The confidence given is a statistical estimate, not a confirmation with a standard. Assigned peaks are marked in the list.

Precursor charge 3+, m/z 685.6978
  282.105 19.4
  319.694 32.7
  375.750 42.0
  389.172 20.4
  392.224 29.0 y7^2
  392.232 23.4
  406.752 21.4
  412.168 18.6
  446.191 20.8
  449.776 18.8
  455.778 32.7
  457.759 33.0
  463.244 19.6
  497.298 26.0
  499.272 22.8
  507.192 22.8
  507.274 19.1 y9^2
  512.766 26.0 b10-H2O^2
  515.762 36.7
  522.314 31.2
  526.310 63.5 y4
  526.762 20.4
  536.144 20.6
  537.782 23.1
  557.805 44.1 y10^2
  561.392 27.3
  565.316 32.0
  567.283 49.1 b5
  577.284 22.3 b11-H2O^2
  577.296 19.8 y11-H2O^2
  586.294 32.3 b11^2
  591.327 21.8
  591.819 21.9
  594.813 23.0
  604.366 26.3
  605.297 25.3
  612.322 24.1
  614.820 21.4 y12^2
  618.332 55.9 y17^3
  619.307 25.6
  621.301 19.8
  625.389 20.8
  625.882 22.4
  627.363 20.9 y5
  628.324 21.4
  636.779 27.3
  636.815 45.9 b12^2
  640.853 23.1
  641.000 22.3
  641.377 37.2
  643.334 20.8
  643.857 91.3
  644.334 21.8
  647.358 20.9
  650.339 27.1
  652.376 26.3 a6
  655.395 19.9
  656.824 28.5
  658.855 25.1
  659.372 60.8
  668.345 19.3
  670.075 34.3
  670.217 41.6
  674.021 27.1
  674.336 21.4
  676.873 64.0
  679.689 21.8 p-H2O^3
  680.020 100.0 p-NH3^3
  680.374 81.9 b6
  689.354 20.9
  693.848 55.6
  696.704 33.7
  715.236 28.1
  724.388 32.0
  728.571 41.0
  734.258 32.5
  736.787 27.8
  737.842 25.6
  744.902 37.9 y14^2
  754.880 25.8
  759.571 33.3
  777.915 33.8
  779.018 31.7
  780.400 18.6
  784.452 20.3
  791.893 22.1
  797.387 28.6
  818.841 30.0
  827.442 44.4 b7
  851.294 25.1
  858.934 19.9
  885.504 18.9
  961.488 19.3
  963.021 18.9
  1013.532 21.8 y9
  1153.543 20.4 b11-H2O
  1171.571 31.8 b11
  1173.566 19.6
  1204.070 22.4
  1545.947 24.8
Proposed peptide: TTHNLLFGGTETVGTTLRH (0.99)
Modifications: none | Elemental formula: C89H143N27O29 | Theoretical neutral mass: 2054.0545 Da | Backbone bonds with an ion: 10 of 18 | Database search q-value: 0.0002 | Protein: Cytochrome P450 2F2 (Cyp2f2, P33267) | Location: 291-309 | Species: Mus musculus | Observed mass: 2054.072 Da

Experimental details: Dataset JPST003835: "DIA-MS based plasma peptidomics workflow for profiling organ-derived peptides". The sample is from Mus musculus. Experimental condition: material: liver; extract: endogenous peptide extract. The experiment did not involve protease digestion of the sample. For these measurements the instrument was timsTOF HT.